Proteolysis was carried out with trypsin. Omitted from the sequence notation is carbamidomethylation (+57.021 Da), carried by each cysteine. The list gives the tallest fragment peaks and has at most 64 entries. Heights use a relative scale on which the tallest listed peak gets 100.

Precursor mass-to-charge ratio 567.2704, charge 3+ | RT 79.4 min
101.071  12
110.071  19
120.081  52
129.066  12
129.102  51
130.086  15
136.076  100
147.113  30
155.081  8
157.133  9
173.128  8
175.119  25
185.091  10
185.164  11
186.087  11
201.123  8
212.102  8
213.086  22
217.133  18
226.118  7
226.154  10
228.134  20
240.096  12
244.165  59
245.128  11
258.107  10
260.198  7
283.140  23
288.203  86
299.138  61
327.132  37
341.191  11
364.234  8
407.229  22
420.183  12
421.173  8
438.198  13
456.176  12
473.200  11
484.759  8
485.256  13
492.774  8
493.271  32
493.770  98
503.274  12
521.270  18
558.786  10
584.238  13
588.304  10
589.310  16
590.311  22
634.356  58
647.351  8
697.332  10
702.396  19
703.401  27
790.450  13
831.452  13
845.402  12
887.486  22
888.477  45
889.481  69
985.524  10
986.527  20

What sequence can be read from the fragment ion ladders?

Precursor: m/z 567.2704; charge: 3+; neutral mass: 1698.789 Da.

y series, read from the C-terminus, beginning at water plus a proton (19.018):
y1 147.113: +128.095 = K
y2 244.165: +97.052 = P
y3 407.229: +163.064 = Y
y4 521.270: +114.041 = N
y5 634.356: +113.086 = L/I
y 790.450: +156.094 = possibly R, or G + V
From: last y ion; to: whole peptide (MH+); difference: 909.35 = residues not identified by this step

The b ions, taken from the N-terminus, build up from a proton (1.007):
b2 327.132: +326.125 = possibly Y + Y
b3 456.176: +129.044 = E
b4 584.238: +128.062 = Q

The complement of y 790.450 lies 326.12 from b 584.238: possibly Y + Y

Partial sequence: (326.125 Da)EQ(326.12 Da)(156.094 Da)LNYPK. Each L may be isoleucine.

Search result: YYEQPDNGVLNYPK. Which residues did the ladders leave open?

YY accounts for the 326.125 gap (calc. 326.127).
PDN accounts for the 326.12 gap (calc. 326.123).
GV accounts for the 156.094 gap (calc. 156.090).
Whole peptide: calculated 1698.789 Da, measured 1698.789.

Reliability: very high
Explained peaks: immonium Q at 101.07 | y1-H2O at 129.10 | y1-NH3 at 130.09 | immonium Y at 136.08 | y1 at 147.11 | y2-H2O at 226.15 | y2 at 244.17 | a2 at 299.14 | b2 at 327.13 | y3 at 407.23 | YEQ internal at 421.17 | b3 at 456.18 | y4 at 521.27 | y10²⁺ at 558.79 | b4 at 584.24 | y5 at 634.36 | y7 at 790.45